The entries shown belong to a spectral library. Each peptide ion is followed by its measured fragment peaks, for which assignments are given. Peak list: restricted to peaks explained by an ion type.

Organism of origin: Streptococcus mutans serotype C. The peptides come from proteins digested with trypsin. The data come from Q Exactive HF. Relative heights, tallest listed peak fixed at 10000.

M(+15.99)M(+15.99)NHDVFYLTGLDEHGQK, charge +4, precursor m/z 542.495
267.110 (rel. 2357) <internal EH>, 331.107 (rel. 6255) <b5²⁺>, 332.193 (rel. 2410) <y3>,
442.221 (rel. 2480) <y8²⁺>, 469.252 (rel. 1715) <y4>, 598.291 (rel. 5527) <y5>,
661.203 (rel. 5200) <b5>, 696.299 (rel. 2046) <y6-NH3>, 713.321 (rel. 6646) <y6>,
760.276 (rel. 5884) <b6>, 883.423 (rel. 10000) <y8>, 907.337 (rel. 6567) <b7>,
984.468 (rel. 7227) <y9>, 1097.576 (rel. 1757) <y10>
Chance of being right: 99%

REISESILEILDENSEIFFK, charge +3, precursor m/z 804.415
199.181 (rel. 655) <internal IL-CO>, 215.139 (rel. 1370) <internal EI-CO>, 227.174 (rel. 906) <internal IL>,
243.134 (rel. 2917) <internal EI>, 294.182 (rel. 2536) <y2>, 441.251 (rel. 3036) <y3>,
684.333 (rel. 1352) <b6-H2O>, 702.339 (rel. 2370) <b6>, 770.411 (rel. 800) <y6>,
815.424 (rel. 7137) <b7>, 928.508 (rel. 3626) <b8>, 1013.499 (rel. 872) <y8>,
1029.551 (rel. 933) <a9>, 1057.546 (rel. 10000) <b9>, 1128.518 (rel. 3723) <y9>,
1170.631 (rel. 3225) <b10>, 1241.607 (rel. 2699) <y10>
Chance of being right: 99%

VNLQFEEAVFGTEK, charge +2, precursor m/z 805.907
120.081 (rel. 679) <Imm-F>, 147.113 (rel. 543) <y1>, 186.124 (rel. 762) <a2>,
197.092 (rel. 1362) <b2-NH3>, 200.140 (rel. 990) <internal NL-CO>, 214.119 (rel. 10000) <b2>,
228.134 (rel. 828) <internal NL>, 242.150 (rel. 1882) <internal LQ>, 258.145 (rel. 558) <y2-H2O>,
277.119 (rel. 530) <internal FE>, 327.202 (rel. 2600) <b3>, 356.191 (rel. 1024) <internal NLQ>,
377.202 (rel. 651) <y3>, 406.163 (rel. 600) <internal FEE>, 416.216 (rel. 753) <y4-H2O>,
434.224 (rel. 2761) <y4>, 438.235 (rel. 597) <b4-NH3>, 455.261 (rel. 451) <b4>,
477.196 (rel. 637) <internal FEEA>, 563.284 (rel. 719) <y5-H2O>, 581.293 (rel. 5186) <y5>,
633.804 (rel. 564) <y11-H2O²⁺>, 680.362 (rel. 2058) <y6>, 751.400 (rel. 2278) <y7>,
880.441 (rel. 2147) <y8>, 991.465 (rel. 768) <y9-H2O>, 1009.483 (rel. 3572) <y9>,
1156.551 (rel. 6763) <y10>, 1266.607 (rel. 627) <y11-H2O>, 1267.584 (rel. 1837) <y11-NH3>,
1284.608 (rel. 1698) <y11>, 1397.697 (rel. 954) <y12>
Chance of being right: 99%

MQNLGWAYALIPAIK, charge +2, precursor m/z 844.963
129.102 (rel. 1428) <y1-H2O>, 130.086 (rel. 396) <y1-NH3>, 136.076 (rel. 2891) <Imm-Y>,
147.113 (rel. 927) <y1>, 157.133 (rel. 766) <internal AL-CO>, 159.091 (rel. 329) <Imm-W>,
169.096 (rel. 1755) <internal PA>, 185.128 (rel. 356) <internal AL>, 200.139 (rel. 746) <internal NL-CO>,
228.134 (rel. 1116) <internal NL>, 243.079 (rel. 918) <b2-NH3>, 243.107 (rel. 364) <internal QN>,
260.106 (rel. 3743) <b2>, 260.195 (rel. 891) <y2>, 282.180 (rel. 1398) <internal IPA>,
285.155 (rel. 433) <internal NLG>, 306.143 (rel. 355) <internal AYA>, 348.190 (rel. 1230) <internal YAL>,
374.148 (rel. 3022) <b3>, 419.226 (rel. 699) <internal AYAL>, 428.286 (rel. 10000) <y4>,
541.368 (rel. 1028) <y5>, 725.486 (rel. 785) <y7>, 888.544 (rel. 1036) <y8>,
959.592 (rel. 1451) <y9>, 1202.690 (rel. 1604) <y11>
Chance of being right: 99%